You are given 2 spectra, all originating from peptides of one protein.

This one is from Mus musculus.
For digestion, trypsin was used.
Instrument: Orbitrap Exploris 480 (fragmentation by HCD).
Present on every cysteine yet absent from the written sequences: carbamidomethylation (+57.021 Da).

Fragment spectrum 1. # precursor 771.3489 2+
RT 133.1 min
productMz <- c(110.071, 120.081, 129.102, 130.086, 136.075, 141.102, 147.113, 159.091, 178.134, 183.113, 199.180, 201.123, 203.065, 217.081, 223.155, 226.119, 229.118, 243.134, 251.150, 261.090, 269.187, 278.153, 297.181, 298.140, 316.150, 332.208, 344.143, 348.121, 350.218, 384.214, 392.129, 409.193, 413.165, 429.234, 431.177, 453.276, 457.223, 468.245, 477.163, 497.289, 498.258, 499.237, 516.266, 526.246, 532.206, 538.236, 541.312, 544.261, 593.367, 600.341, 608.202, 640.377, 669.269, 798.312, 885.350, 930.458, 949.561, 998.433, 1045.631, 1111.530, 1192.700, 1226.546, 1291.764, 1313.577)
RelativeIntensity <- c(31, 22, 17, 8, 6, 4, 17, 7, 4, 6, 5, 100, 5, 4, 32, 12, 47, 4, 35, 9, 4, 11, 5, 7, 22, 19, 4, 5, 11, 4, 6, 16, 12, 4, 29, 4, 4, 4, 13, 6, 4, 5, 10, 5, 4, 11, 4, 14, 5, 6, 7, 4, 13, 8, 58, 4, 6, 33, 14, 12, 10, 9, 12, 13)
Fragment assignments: 129.102: y1-H2O, 130.086: y1-NH3, 147.113: y1, 201.123: a2, 203.065: internal SD, 217.081: internal SE, 229.118: b2, 261.090: internal EM, 278.153: y2, 298.140: b3-H2O, 316.150: b3, 348.121: internal SEM, 392.129: internal MEM, 409.193: y3, 413.165: b4-H2O, 429.234: internal LSDL, 431.177: b4, 477.163: internal SEME, 516.266: a5, 526.246: b5-H2O, 538.236: y4, 544.261: b5, 798.312: y6, 885.350: y7, 998.433: y8, 1226.546: y10, 1313.577: y11
Top candidate: DLSDLISEMEMMK (confidence 99%)
Likely interfering peptide: HLVFPLLEFLSVK/2 at m/z 771.46, with 251.150: b2, 350.218: b3, 497.289: b4, 593.367: y5, 1045.631: y9, 1192.700: y10, 1291.764: y11

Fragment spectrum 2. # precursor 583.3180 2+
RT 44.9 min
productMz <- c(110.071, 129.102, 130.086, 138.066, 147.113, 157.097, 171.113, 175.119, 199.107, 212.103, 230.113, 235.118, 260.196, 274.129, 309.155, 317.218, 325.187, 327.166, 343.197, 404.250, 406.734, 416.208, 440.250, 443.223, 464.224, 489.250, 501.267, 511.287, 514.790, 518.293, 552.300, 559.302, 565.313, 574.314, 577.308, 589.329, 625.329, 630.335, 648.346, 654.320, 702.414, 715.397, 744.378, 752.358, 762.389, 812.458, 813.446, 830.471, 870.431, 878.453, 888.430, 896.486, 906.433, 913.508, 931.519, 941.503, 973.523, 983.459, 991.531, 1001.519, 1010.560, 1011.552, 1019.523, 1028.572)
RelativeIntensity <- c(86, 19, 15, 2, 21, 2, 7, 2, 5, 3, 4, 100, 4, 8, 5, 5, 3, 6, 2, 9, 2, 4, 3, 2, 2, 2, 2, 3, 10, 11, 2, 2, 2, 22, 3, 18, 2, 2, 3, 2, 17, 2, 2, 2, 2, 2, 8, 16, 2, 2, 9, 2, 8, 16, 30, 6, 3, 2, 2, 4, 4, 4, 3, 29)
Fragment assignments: 110.071: H immonium, 129.102: y1-H2O, 130.086: y1-NH3, 147.113: y1, 171.113: internal GL, 199.107: internal PT, 212.103: internal TQ-H2O, 230.113: internal TQ, 235.118: b2, 260.196: y2, 309.155: internal PTQ-H2O, 317.218: y3, 327.166: internal PTQ, 343.197: y7-NH3(2+), 404.250: y4, 406.734: y8-H2O(2+), 416.208: b8-H2O(2+), 440.250: internal PTQL, 464.224: b4, 501.267: y5-NH3, 511.287: internal PTQLA, 514.790: y10(2+), 518.293: y5, 559.302: b5-H2O, 574.314: precursor-H2O(2+), 577.308: b5, 589.329: y6, 625.329: internal PTQLAN, 630.335: b6-H2O, 648.346: b6, 702.414: y7, 744.378: b7-H2O, 762.389: b7, 812.458: y8-H2O, 813.446: y8-NH3, 830.471: y8, 888.430: b9-H2O, 906.433: b9, 913.508: y9-H2O, 931.519: y9, 991.531: a10, 1001.519: b10-H2O, 1010.560: y10-H2O, 1011.552: y10-NH3, 1019.523: b10, 1028.572: y10
Top candidate: HPTQLANSGLK (confidence 99%)

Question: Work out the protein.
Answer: Fibroblast growth factor receptor 1 (Fgfr1, P16092).

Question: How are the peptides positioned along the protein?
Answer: DLSDLISEMEMMK (524-536), HPTQLANSGLK (810-820).

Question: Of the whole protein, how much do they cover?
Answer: 24 of the 822 residues, or 3%.